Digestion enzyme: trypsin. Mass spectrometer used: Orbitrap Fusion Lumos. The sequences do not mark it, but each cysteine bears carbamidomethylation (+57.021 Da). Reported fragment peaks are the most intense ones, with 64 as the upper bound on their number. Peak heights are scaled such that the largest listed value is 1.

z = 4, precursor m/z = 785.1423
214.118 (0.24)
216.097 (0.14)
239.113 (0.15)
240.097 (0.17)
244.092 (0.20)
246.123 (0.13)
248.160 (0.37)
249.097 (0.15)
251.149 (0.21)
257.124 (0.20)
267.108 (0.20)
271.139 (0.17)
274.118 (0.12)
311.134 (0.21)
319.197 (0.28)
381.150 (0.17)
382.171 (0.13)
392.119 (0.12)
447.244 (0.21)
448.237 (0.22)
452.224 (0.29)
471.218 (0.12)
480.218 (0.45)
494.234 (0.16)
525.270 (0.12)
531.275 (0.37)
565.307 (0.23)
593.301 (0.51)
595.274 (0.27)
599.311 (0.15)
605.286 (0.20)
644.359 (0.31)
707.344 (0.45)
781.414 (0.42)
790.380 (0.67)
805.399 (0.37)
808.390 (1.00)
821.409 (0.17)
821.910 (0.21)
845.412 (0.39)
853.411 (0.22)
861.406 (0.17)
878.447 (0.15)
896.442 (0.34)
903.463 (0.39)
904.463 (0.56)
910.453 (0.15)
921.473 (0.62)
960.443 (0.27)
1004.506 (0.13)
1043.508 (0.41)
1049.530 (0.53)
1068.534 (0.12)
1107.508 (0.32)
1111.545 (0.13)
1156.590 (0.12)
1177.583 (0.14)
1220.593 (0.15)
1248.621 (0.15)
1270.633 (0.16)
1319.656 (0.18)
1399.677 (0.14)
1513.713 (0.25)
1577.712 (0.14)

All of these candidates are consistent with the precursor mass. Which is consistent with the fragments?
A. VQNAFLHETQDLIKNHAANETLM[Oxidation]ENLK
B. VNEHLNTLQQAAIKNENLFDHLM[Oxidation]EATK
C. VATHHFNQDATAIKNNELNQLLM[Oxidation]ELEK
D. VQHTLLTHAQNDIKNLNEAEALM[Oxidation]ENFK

B, VNEHLNTLQQAAIKNENLFDHLM[Oxidation]EATK. Matching the b and y ions to the spectrum gives 1 for A, 21 for B, 1 for C and 1 for D.

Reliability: 0.99
Peaks accounted for: 214.12 [b2] | 216.10 [internal-NT] | 239.11 [internal-EH-CO] | 244.09 [internal-NE] | 248.16 [y2] | 249.10 [internal-EH-H2O] | 251.15 [internal-HL] | 257.12 [internal-QQ] | 267.11 [internal-EH] | 271.14 [internal-QAA] | 319.20 [y3] | 381.15 [internal-NEH] | 448.24 [y4] | 452.22 [a4] | 471.22 [internal-NENL] | 480.22 [b4] | 494.23 [internal-NEHL] | 525.27 [b9++] | 531.28 [y5-CH4SO] | 565.31 [a5] | 593.30 [b5] | 595.27 [y5] | 644.36 [y6-CH4SO] | 707.34 [b6] | 781.41 [y7-CH4SO] | 790.38 [b7-H2O] | 808.39 [b7] | 821.41 [y14-CH4SO++] | 821.91 [y14-CH4SO++ isotope] | 845.41 [y7] | 853.41 [y14++] | 896.44 [y8-CH4SO] | 903.46 [b8-H2O] | 921.47 [b8] | 960.44 [y8] | 1043.51 [y9-CH4SO] | 1049.53 [b9] | 1107.51 [y9] | 1156.59 [y20-H2O++] | 1177.58 [b10] | 1220.59 [y10] | 1248.62 [b11] | 1270.63 [y11-CH4SO] | 1319.66 [b12] | 1399.68 [y12-CH4SO] | 1513.71 [y13-CH4SO] | 1577.71 [y13]